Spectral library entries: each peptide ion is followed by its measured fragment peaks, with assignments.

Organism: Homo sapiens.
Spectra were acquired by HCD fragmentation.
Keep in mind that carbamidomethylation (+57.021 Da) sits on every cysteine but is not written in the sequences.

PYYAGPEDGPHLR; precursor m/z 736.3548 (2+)
110.511 / 2
111.078 / 2
127.062 / 3
129.413 / 3
136.076 / 22 (immonium Y)
143.179 / 3
175.120 / 3 (y1)
196.783 / 3
207.114 / 6
233.130 / 73 (a2)
261.124 / 51 (b2)
288.204 / 5 (y2)
373.065 / 4
406.525 / 4
424.190 / 27 (b3)
480.878 / 5
579.341 / 100 (y5)
694.369 / 6 (y6)
920.466 / 20 (y8)
977.482 / 44 (y9)
1048.526 / 47 (y10)
1211.586 / 24 (y11)
1426.122 / 7
Confidence: 99%

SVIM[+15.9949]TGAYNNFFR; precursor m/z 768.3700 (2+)
110.072 / 18
110.610 / 10
112.038 / 7
120.081 / 86 (immonium F)
120.086 / 6
126.219 / 9
129.103 / 25
130.066 / 8
136.076 / 49 (immonium Y)
147.112 / 14
147.461 / 8
155.081 / 8
158.093 / 11 (y1-NH3)
159.113 / 65 (a2)
175.119 / 27 (y1)
180.102 / 94
187.108 / 25 (b2)
187.144 / 13
191.118 / 16
197.131 / 17
215.138 / 14
216.098 / 14
228.134 / 30
249.089 / 14 (internal M[+15.9949]T)
260.264 / 12
261.126 / 17 (internal IM[+15.9949])
274.234 / 12
282.181 / 15 (b3-H2O)
300.191 / 23 (b3)
315.167 / 23
322.188 / 25 (y2)
341.090 / 12
341.218 / 26
383.230 / 14 (b4-CH4SO)
447.335 / 12
508.242 / 14
524.289 / 13
615.419 / 16
638.349 / 23
697.343 / 48 (y5)
749.494 / 15
757.499 / 19
830.469 / 18
860.405 / 51 (y6)
861.417 / 56
886.541 / 15
931.444 / 27 (y7)
947.380 / 15
988.465 / 57 (y8)
989.471 / 60 (y8 iso1)
1072.492 / 19 (y9-NH3)
1089.517 / 100 (y9)
Confidence: 99%

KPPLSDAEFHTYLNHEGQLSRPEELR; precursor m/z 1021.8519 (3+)
129.103 / 32
165.139 / 16
175.120 / 21 (y1)
181.135 / 6
183.150 / 9 (internal PL-CO)
195.114 / 7 (internal PP)
208.145 / 14 (b2-H2O)
209.130 / 8 (y3²⁺)
211.145 / 7 (internal PL)
226.156 / 20 (b2)
288.173 / 7
288.204 / 71 (y2)
305.199 / 19 (b3-H2O)
308.199 / 12 (internal PPL)
337.190 / 6
391.273 / 12
395.232 / 7 (internal PPLS)
413.205 / 8 (internal PLSD)
417.248 / 18 (y3)
510.260 / 24 (internal PPLSD)
537.232 / 6
592.826 / 25 (y10²⁺)
638.353 / 10 (b6)
643.345 / 27 (y5)
710.344 / 6
725.877 / 17 (y12²⁺)
877.091 / 7
898.422 / 6
920.973 / 9 (y15²⁺)
921.473 / 12 (y15²⁺ iso1)
941.135 / 7
946.813 / 26
971.492 / 14 (y16²⁺)
971.992 / 20 (y16²⁺ iso1)
973.155 / 8
973.488 / 24
973.810 / 24
979.161 / 83
1015.846 / 8 (precursor-H2O³⁺)
1016.192 / 22
1040.029 / 27 (y17²⁺)
1113.561 / 21 (y18²⁺)
1169.572 / 6 (y19-NH3²⁺)
1178.088 / 13 (y19²⁺)
1179.073 / 6
1184.641 / 12 (y10)
1205.594 / 12 (b11-H2O)
1213.605 / 51 (y20²⁺)
1263.113 / 6
1271.122 / 11 (y21²⁺)
1276.610 / 6
1306.123 / 9 (y22-NH3²⁺)
1314.635 / 14 (y22²⁺)
1315.136 / 34 (y22²⁺ iso1)
1325.140 / 13
1371.173 / 11 (y23²⁺)
1371.678 / 23 (y23²⁺ iso1)
1388.685 / 7 (b24²⁺)
1389.671 / 11
1410.698 / 8 (y24-H2O²⁺)
1411.194 / 16 (y24-NH3²⁺)
1419.701 / 52 (y24²⁺)
1420.203 / 100 (y24²⁺ iso1)
1468.724 / 12
Confidence: 99%